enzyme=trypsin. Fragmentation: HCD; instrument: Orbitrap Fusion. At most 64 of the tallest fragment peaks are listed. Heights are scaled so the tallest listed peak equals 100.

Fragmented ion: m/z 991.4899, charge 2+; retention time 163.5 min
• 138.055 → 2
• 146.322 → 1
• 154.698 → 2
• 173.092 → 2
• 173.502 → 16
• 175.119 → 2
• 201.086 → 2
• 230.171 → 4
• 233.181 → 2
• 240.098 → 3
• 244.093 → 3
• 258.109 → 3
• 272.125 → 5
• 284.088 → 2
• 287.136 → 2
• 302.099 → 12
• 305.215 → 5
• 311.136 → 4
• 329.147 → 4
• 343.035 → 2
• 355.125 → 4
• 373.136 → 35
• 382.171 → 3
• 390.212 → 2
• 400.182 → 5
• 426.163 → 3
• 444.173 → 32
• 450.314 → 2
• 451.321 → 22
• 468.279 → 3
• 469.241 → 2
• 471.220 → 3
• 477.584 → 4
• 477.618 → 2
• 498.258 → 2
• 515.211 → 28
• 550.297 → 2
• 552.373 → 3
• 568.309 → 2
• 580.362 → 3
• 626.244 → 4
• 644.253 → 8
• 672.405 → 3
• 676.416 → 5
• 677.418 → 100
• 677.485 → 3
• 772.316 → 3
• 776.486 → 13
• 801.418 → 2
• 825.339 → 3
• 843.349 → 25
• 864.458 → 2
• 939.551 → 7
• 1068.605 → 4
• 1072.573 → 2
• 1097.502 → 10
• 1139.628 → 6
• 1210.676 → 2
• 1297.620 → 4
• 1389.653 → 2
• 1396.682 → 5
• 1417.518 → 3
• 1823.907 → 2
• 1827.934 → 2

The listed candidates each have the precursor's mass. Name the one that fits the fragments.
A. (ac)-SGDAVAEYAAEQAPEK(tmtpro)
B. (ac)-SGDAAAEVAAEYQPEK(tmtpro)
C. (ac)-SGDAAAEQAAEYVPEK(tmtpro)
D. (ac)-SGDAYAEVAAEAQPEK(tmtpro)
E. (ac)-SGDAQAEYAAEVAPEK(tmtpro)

(ac)-SGDAAAEQAAEYVPEK(tmtpro), choice C. The counts of b and y ions that match are 5 for A, 8 for B, 14 for C, 5 for D and 5 for E.

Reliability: 0.99
Identified fragments:
451.32: y1
580.36: y2
677.42: y3
776.49: y4
939.55: y5
1139.63: y7
1210.68: y8
302.10: b3
373.14: b4
444.17: b5
515.21: b6
644.25: b7
772.32: b8
843.35: b9
284.09: b3-H2O
355.13: b4-H2O
426.16: b5-H2O
626.24: b7-H2O
825.34: b9-H2O
173.09: int AE-CO
201.09: int AE
240.10: int EQ-H2O
244.09: int GDA
258.11: int EQ
272.13: int AAE
311.14: int AEQ-H2O
329.15: int AEQ
400.18: int AAEQ
305.22: whole tag